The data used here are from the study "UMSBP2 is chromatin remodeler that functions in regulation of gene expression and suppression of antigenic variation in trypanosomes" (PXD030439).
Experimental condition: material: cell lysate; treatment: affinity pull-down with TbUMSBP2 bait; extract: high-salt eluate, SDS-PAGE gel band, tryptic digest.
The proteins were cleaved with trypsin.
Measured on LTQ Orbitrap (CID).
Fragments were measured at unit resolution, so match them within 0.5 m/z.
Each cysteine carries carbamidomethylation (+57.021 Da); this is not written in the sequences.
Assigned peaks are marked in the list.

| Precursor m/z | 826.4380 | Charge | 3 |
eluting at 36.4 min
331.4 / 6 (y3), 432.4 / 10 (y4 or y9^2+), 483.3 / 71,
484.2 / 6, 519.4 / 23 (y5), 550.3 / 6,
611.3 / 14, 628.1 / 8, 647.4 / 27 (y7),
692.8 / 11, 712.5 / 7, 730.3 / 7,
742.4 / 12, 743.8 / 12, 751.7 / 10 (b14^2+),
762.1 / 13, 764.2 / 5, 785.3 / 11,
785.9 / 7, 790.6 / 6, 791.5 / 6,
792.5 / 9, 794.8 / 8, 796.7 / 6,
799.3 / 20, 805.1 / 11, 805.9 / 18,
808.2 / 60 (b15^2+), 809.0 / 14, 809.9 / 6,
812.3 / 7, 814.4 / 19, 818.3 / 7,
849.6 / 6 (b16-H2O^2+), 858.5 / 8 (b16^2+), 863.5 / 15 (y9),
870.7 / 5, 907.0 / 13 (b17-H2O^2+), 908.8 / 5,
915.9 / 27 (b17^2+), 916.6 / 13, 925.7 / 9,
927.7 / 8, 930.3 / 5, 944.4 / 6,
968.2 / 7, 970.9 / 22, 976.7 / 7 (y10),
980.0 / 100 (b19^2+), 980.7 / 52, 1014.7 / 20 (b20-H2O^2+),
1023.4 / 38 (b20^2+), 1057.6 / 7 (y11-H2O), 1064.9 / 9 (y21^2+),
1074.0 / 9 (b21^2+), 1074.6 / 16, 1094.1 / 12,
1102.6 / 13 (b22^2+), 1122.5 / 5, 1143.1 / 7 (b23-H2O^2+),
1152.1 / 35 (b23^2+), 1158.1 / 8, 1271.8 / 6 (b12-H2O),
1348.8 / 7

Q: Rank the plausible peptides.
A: DAYVKPLQEASSIVLTDGASTGVR
Confidence: very high
Also possible: none close

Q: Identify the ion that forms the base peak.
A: The m/z 980.0 peak is b19^2+, meaning the first 19 residues (DAYVKPLQEASSIVLTDGA), charge 2+.

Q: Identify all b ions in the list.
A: b14, b15, b16, b17, b19, b20, b21, b22 and b23.

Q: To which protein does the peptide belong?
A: Alanine aminotransferase, putative (TB927.1.3950, Q4GYI2), residues 210 to 233.

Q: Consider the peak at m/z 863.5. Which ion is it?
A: The peak at m/z 863.5 is assigned to y9, which represents the last 9 residues (TDGASTGVR), charge 1+.